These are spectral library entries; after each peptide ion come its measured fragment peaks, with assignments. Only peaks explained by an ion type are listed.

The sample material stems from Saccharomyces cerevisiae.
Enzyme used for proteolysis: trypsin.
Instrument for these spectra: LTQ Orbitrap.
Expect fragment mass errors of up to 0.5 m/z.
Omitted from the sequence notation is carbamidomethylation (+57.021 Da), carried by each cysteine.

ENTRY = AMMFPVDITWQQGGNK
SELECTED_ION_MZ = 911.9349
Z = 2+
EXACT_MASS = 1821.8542
m/z (Th)	intensity	Ion
334.13	4	b3
375.20	7	y4
453.16	7	a4
481.13	7	b4
503.31	7	y5
631.48	10	y6
672.12	30	y12^2+
677.30	9	b6
745.67	46	y13^2+
774.33	5	b7-H2O
792.33	4	b7
811.04	15	y14^2+
817.40	18	y7
818.36	5	y7 isotope
876.44	3	y15^2+
887.35	8	b8-H2O
888.27	3	b8-H2O isotope
1031.57	12	y9
1146.57	16	y10
1147.48	8	y10 isotope
1192.53	6	b10
1193.43	3	b10 isotope
1245.57	4	y11
1320.49	8	b11
1325.64	5	y12-NH3
1342.62	100	y12
1343.65	40	y12 isotope
1448.64	8	b12
1449.56	3	b12 isotope
Confidence in the match: 99%

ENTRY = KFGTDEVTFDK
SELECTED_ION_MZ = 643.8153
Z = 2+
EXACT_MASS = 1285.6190
m/z (Th)	intensity	Ion
262.29	6	y2
510.34	5	y4
532.33	8	b5-NH3
570.81	9	b10^2+ or y10-H2O^2+
609.35	9	y5
635.12	100	precursor-H2O^2+
720.48	5	y6-H2O
738.45	21	y6
739.55	4	y6 isotope
853.54	15	y7
854.44	8	y7 isotope
878.59	6	b8
1011.54	30	y9
1012.49	15	y9 isotope
1140.53	28	b10
1158.54	73	y10
1159.62	42	y10 isotope
Confidence in the match: 99%